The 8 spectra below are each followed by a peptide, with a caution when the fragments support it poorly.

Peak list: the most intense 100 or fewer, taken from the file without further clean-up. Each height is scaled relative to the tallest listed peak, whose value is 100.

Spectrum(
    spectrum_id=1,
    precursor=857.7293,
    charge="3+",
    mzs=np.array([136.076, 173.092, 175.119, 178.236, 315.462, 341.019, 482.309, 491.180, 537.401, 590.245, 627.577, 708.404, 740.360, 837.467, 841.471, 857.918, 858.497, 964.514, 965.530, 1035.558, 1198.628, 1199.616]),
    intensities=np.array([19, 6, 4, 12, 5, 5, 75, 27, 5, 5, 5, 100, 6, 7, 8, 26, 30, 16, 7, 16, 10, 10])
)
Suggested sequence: TAMETSYPYDDVYAQQPEPPIR
Estimated confidence: 0.90
Not ruled out: none found
Fragment annotation:
175.119  y1 +R
482.309  y4 +PPI
708.404  y6 +PE
964.514  y8 +QQ
1035.558  y9 +A
1198.628  y10 +Y
173.092  b2 +TA
491.180  internal PYDD
590.245  internal PYDDV
136.076  immonium Y

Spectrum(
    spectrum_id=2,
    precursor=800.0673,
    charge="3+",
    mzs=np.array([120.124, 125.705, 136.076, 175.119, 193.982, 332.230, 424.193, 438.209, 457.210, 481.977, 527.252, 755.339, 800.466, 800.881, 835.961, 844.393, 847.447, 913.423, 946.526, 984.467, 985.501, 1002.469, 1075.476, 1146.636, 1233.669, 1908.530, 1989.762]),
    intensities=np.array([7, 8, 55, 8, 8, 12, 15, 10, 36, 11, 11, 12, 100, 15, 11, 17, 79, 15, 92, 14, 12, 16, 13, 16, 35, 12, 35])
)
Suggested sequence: TQHAYTAASAYSSIVTEIGDGKK
Estimated confidence: 0.90
Not ruled out: none found
Fragment annotation:
332.230  y3 +GKK
847.447  y8
946.526  y9 +V
1146.636  y11 +SI
1233.669  y12 +S
438.209  b4
844.393  b8
1002.469  b10 +SA
755.339  b7-H2O
913.423  b9-H2O
457.210  b9-H2O++
984.467  b10-H2O
136.076  immonium Y

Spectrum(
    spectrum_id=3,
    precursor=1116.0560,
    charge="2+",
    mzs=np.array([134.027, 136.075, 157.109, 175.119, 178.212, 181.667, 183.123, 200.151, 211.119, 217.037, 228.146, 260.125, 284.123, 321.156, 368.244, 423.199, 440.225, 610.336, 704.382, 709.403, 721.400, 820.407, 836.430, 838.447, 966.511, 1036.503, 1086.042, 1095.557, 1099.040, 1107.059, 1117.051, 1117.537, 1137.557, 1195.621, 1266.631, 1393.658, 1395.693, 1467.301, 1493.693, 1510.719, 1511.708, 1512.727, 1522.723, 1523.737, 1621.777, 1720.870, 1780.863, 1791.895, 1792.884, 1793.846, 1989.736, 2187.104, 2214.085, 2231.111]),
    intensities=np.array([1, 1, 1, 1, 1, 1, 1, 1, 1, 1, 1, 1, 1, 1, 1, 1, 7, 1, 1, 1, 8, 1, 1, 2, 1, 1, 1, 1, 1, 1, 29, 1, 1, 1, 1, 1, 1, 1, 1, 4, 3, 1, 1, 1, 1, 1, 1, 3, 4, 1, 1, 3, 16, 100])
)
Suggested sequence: RAPDAVVEQQTAEDQAALYR
Estimated confidence: 0.90
Not ruled out: none found
Fragment annotation:
175.119  y1 +R
721.400  y6
836.430  y7 +D
1036.503  y9 +AE
1137.557  y10 +T
1522.723  y13 +EQQ
1621.777  y14 +V
1720.870  y15 +V
1791.895  y16 +A
228.146  b2 +RA
440.225  b4 +PD
610.336  b6 +AV
709.403  b7 +V
838.447  b8 +E
966.511  b9 +Q
1195.621  b11 +QT
1395.693  b13 +AE
1510.719  b14 +D
1780.863  b17 +QAA
157.109  y1-H2O
321.156  y2-NH3
704.382  y6-NH3
211.119  b2-NH3
423.199  b4-NH3
1493.693  b14-NH3
200.151  a2
1107.059  precursor-H2O++
2231.111  precursor
136.075  immonium Y
1523.737  y13 M+1
1792.884  y16 M+1

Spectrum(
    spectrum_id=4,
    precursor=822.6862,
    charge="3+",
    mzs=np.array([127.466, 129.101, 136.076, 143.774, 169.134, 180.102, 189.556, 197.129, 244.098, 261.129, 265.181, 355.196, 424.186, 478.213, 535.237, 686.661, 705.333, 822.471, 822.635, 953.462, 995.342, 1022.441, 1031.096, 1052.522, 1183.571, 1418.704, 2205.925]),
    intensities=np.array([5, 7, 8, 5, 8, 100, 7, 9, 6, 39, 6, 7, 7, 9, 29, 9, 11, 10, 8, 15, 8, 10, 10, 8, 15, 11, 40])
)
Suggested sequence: LM(ox)YGDSC(cam)MTHAMVFTAVGTDDK
Estimated confidence: 0.90
Not ruled out: none found
Fragment annotation:
478.213  y4
535.237  y5 +G
705.333  y7 +AV
953.462  y9 +FT
1052.522  y10 +V
1183.571  y11 +M
2205.925  y20
261.129  b2 +LM(ox)
424.186  b3 +Y
129.101  y1-H2O
197.129  b2-CH4SO
136.076  immonium Y

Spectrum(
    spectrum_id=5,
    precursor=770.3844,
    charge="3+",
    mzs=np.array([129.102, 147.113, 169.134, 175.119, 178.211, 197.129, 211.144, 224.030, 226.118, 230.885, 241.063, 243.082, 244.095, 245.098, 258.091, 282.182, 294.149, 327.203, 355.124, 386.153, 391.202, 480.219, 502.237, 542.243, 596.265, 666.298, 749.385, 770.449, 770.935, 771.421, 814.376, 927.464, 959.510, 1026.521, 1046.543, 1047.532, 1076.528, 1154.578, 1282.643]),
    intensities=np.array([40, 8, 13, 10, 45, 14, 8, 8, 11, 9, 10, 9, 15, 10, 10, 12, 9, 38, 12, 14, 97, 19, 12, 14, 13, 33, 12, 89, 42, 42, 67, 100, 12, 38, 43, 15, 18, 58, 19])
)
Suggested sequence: ENVHWWGKPVTEDIVQPM(ox)K
Estimated confidence: 0.90
Not ruled out: none found
Fragment annotation:
147.113  y1 +K
294.149  y2 +M(ox)
391.202  y3 +P
1076.528  y9
244.095  b2 +EN
480.219  b4 +VH
666.298  b5 +W
129.102  y1-H2O
327.203  y3-CH4SO
502.237  y4-NH3
542.243  internal PVTED

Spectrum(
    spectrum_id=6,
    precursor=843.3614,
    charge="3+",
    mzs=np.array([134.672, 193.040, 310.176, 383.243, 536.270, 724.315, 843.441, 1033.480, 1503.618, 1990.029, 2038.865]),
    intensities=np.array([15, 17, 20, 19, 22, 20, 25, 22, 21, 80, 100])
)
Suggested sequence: SDISSPSSSQHGFDSDSPSSPEYK
Estimated confidence: 0.60
Not ruled out: none found
Fragment annotation:
310.176  y2 +YK
536.270  y4 +PE
2038.865  y19

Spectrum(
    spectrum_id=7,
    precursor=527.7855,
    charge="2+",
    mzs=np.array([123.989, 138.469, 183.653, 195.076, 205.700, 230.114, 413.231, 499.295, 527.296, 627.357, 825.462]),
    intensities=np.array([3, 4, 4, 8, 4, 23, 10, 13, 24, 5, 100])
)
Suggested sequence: TQPTQPINR
Estimated confidence: 0.90
Not ruled out: none found
Fragment annotation:
499.295  y4
627.357  y5 +Q
825.462  y7 +PT
413.231  y7++
230.114  b2 +TQ

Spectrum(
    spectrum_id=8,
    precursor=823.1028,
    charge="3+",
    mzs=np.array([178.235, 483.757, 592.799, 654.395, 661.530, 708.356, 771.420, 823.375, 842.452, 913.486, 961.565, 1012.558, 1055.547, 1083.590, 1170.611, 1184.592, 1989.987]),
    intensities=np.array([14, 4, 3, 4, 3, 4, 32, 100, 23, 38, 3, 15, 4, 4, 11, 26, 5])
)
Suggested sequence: ARAELLDQSAELSAVAAPAWELR
Estimated confidence: 0.90
Not ruled out: none found
Fragment annotation:
771.420  y6
842.452  y7 +A
913.486  y8 +A
1012.558  y9 +V
1083.590  y10 +A
654.395  b6
1055.547  b10
1184.592  b11 +E
592.799  b11++
483.757  b9-H2O++

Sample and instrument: Species listed for the study: Spodoptera frugiperda and Trichoplusia ni. Proteolysis: trypsin. Processing: isotope clusters collapsed and converted to charge 1; other peaks left as measured.